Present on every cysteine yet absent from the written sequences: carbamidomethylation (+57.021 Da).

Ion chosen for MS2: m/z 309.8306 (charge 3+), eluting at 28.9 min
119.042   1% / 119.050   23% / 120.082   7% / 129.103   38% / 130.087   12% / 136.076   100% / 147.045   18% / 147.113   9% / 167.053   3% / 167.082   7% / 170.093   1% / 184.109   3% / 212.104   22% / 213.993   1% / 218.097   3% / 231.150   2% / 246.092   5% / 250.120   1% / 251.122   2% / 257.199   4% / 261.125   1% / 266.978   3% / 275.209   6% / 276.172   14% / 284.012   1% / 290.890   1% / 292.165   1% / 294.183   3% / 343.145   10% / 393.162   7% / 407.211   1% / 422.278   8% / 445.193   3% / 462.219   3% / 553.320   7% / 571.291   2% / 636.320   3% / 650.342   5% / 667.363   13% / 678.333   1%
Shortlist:
* YPNMFKK, secure
Molecular formula: C44H66N10O10S
Explained intensity: 77%
Bond coverage: 5 of 6
Protein: Adenosylhomocysteinase 3 (AHCYL2, Q96HN2)
Residues whose order the peaks leave open: Y1-P2
Interpreted peaks:
119.042   1% "?" / 119.050   23% "?" / 120.082   7% "imm(F)" / 129.103   38% "y1-H2O" / 130.087   12% "y1-NH3" / 136.076   100% "imm(Y)" / 147.045   18% "?" / 147.113   9% "y1" / 167.053   3% "?" / 167.082   7% "?" / 170.093   1% "?" / 184.109   3% "int. PN-CO" / 212.104   22% "int. PN" / 213.993   1% "?" / 218.097   3% "int. NM-CO" / 231.150   2% "?" / 246.092   5% "int. NM" / 250.120   1% "?" / 251.122   2% "?" / 257.199   4% "y2-H2O" / 261.125   1% "b2" / 266.978   3% "?" / 275.209   6% "y2" / 276.172   14% "int. FK" / 284.012   1% "?" / 290.890   1% "?" / 292.165   1% "?" / 294.183   3% "?" / 343.145   10% "int. PNM" / 393.162   7% "int. NMF" / 407.211   1% "int. MFK" / 422.278   8% "y3" / 445.193   3% "?" / 462.219   3% "?" / 553.320   7% "y4" / 571.291   2% "?" / 636.320   3% "?" / 650.342   5% "y5-NH3" / 667.363   13% "y5" / 678.333   1% "?"

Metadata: Derived from Homo sapiens. The protease used was trypsin. Fragmentation was carried out by HCD.